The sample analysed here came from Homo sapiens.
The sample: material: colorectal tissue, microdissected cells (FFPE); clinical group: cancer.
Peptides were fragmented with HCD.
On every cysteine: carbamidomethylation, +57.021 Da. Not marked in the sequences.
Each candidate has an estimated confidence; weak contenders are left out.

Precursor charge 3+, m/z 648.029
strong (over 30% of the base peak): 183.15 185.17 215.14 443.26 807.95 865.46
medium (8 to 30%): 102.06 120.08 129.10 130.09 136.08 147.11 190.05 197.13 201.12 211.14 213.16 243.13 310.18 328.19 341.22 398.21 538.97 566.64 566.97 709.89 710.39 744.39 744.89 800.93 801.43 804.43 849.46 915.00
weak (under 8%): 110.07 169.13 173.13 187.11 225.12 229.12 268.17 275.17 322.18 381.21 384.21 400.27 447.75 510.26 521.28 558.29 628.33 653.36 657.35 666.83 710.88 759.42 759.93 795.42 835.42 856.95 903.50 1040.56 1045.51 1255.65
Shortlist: {"IVDPVSNLRLPVEEAYK": "99%"}
Chemical formula: C88H144N22O27; Theoretical neutral mass: 1941.0571 Da; Explained intensity: 56%; Cleavages seen: 10 of 16; From protein: Desmoplakin (DSP, P15924); Protein's organism: Homo sapiens; Order not shown by the fragments: S6-L10, P11-E13
Annotated peaks: 147.11: y1; 310.18: y2; 381.21: y3; 510.26: y4; 835.42: y7; 709.89: y12^2; 759.42: y13^2; 807.95: y14^2; 538.97: y14^3; 865.46: y15^2; 915.00: y16^2; 213.16: b2; 328.19: b3; 129.10: y1-18; 130.09: y1-17; 856.95: y15-17^2; 185.17: a2; 169.13: int. PV-28; 183.15: int. LP-28; 187.11: int. VS; 197.13: int. PV; 201.12: int. VE-28; 211.14: int. LP; 229.12: int. VE; 102.06: imm. E; 136.08: imm. Y; 710.39: y12^2 isotope; 759.93: y13^2 isotope